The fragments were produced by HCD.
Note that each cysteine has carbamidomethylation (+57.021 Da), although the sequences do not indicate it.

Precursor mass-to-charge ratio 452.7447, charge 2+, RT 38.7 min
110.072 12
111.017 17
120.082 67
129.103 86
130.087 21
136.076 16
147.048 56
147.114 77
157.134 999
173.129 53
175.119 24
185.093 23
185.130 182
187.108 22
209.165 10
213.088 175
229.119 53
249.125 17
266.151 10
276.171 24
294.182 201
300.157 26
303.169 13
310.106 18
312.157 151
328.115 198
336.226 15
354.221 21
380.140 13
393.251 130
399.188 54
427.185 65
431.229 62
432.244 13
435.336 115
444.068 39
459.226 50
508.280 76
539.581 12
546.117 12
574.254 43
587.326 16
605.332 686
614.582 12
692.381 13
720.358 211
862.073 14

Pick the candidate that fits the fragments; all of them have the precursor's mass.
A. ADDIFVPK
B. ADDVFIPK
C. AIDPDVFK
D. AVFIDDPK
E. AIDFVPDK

It's C: AIDPDVFK.

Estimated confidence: confident, 99%
Fragment ions:
* 147.114 = y1
* 294.182 = y2
* 393.251 = y3
* 508.280 = y4
* 605.332 = y5
* 303.169 = y5++
* 720.358 = y6
* 185.130 = b2
* 300.157 = b3
* 129.103 = y1-H2O
* 130.087 = y1-NH3
* 276.171 = y2-H2O
* 587.326 = y5-H2O
* 157.134 = a2
* 185.093 = internal-DP-CO
* 213.088 = internal-DP
* 229.119 = internal-ID
* 312.157 = internal-PDV
* 328.115 = internal-DPD
* 427.185 = internal-DPDV
* 459.226 = internal-PDVF
* 120.082 = F immonium